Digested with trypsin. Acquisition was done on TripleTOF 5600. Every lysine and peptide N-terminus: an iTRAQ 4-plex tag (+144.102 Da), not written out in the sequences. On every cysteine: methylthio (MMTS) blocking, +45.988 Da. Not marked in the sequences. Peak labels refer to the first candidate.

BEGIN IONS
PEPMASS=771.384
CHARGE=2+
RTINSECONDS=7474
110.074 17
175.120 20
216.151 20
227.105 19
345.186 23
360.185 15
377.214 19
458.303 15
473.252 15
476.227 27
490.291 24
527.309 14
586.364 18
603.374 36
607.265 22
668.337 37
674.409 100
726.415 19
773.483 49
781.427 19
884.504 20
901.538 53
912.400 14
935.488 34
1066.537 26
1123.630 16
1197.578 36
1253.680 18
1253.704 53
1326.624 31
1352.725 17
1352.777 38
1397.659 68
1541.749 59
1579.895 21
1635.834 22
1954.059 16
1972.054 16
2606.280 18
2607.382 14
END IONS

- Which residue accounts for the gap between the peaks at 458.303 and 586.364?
  Spacing 128.061 -> glutamine (Q), residue mass 128.059.

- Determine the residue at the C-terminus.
  Arginine, i.e. R.

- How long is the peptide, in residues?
  11 residues in total.

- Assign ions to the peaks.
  {"175.120": "y1 +R", "458.303": "y4 +GIL", "586.364": "y5 +Q", "935.488": "y7 +YW", "1066.537": "y8 +M", "1197.578": "y9 +M", "1326.624": "y10 +E", "345.186": "b2 +AE", "476.227": "b3 +M", "607.265": "b4 +M"}

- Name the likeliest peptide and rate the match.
  AEMMYWQGILR
Posterior probability: 99%

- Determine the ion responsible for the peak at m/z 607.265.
  The annotation at m/z 607.265 is b4, which stands for the first 4 residues (AEMM), charge 1+.

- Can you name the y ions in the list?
  y1, y4, y5, y7, y8, y9 and y10.